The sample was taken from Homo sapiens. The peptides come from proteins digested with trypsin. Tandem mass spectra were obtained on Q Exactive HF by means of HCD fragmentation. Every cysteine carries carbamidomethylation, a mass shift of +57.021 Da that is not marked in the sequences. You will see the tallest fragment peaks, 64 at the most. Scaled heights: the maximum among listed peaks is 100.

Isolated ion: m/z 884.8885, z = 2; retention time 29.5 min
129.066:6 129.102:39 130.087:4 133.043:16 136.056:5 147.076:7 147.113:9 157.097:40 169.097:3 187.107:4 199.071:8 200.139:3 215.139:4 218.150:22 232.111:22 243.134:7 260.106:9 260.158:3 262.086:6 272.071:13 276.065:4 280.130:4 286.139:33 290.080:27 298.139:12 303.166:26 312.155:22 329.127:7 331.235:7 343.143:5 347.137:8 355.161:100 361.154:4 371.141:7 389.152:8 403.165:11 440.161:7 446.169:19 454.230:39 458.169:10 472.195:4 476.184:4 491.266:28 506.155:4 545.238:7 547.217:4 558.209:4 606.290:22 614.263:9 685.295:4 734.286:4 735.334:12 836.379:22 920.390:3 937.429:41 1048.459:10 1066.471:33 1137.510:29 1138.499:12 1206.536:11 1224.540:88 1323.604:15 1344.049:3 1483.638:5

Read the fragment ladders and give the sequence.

The neutral mass is 1767.762 Da for the 2+ precursor at m/z 884.8885.

y series, C-terminal residue first, counted from water plus a proton (19.018):
y1 147.113: +128.095 = K
y2 218.150: +71.037 = A
y3 331.235: +113.085 = L/I
y4 491.266: +160.031 = C(+57.02)
y5 606.290: +115.024 = D
y6 735.334: +129.044 = E
y7 836.379: +101.045 = T
y8 937.429: +101.050 = T
y9 1066.471: +129.042 = E
y10 1137.510: +71.039 = A
y11 1224.540: +87.030 = S
y12 1323.604: +99.064 = V
y13 1483.638: +160.034 = C(+57.02)
End of the y ladder to MH+: 285.13 = possibly E + R, or V + W (order not shown)

b-ion series, N-terminus onward, starting at 1.007 (a proton):
b(n) 157.097: +156.090 = possibly R, or G + V (order not shown)
b(n) 286.139: +129.042 = E
b(n) 446.169: +160.030 = C(+57.02)
b(n) 545.238: +99.069 = V

So far the sequence reads [156.090 Da]ECVSAETTEDCLAK, with masses in place of the unread parts. L is written for L/I.

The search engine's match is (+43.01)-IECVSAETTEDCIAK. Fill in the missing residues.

156.090 = (+43.01)-I (calculated 156.090)
Its calculated mass is 1767.766 Da, and the precursor gives 1767.762.

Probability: 0.85
Marked peaks:
* 1224.54 = y11
* 937.43 = y8
* 157.10 = b1
* 129.10 = a1
* 1066.47 = y9
* 286.14 = b2
* 1137.51 = y10
* 491.27 = y4
* 290.08 = internal-EC
* 218.15 = y2
* 606.29 = y5
* 836.38 = y7
* 232.11 = internal-CV-CO
* 446.17 = b3
* 133.04 = immonium C(cam)
* 1323.60 = y12
* 272.07 = internal-EC-H2O
* 735.33 = y6
* 1206.54 = y11-H2O
* 1048.46 = y9-H2O
* 260.11 = internal-CV
* 147.11 = y1
* 614.26 = b5-H2O
* 347.14 = internal-CVS
* 545.24 = b4
* 331.24 = y3
* 329.13 = internal-CVS-H2O
* 262.09 = internal-EC-CO
* 1483.64 = y13
* 130.09 = y1-NH3
* 685.30 = b6-H2O
* 276.07 = internal-DC
* 476.18 = internal-ECVS
* 506.16 = internal-TEDC
* 187.11 = internal-VS
* 200.14 = y2-H2O
* 169.10 = internal-VS-H2O